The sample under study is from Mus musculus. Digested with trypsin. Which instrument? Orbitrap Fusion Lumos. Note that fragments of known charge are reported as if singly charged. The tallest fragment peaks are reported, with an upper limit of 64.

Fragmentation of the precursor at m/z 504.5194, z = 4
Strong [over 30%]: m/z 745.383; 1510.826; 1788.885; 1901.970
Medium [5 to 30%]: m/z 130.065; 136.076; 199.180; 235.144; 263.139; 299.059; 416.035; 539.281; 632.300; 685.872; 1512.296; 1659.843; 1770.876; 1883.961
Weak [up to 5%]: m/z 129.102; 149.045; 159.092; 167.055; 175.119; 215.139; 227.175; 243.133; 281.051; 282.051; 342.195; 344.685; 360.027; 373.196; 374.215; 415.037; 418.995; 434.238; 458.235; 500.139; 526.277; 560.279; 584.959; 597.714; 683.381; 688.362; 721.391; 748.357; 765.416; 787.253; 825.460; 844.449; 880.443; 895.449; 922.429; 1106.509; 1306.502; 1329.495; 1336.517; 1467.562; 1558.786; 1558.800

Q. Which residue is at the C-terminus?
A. Arginine (R).

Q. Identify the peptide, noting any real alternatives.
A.
  ILETSTRYPSPSPKPEGR, probability 99%

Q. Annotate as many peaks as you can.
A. 175.119: y_1, 458.235: y_4, 683.381: y_6, 342.195: y_6++, 434.238: y_8++, 526.277: y_10++, 1558.800: y_14, 1659.843: y_15, 1788.885: y_16, 1901.970: y_17, 227.175: b_2, 1770.876: y_16-H2O, 1883.961: y_17-H2O, 199.180: a_2, 215.139: LE-CO internal, 243.133: LE internal, 136.076: immonium Y

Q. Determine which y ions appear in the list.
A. y1, y4, y6, y8, y10, y14, y15, y16 and y17.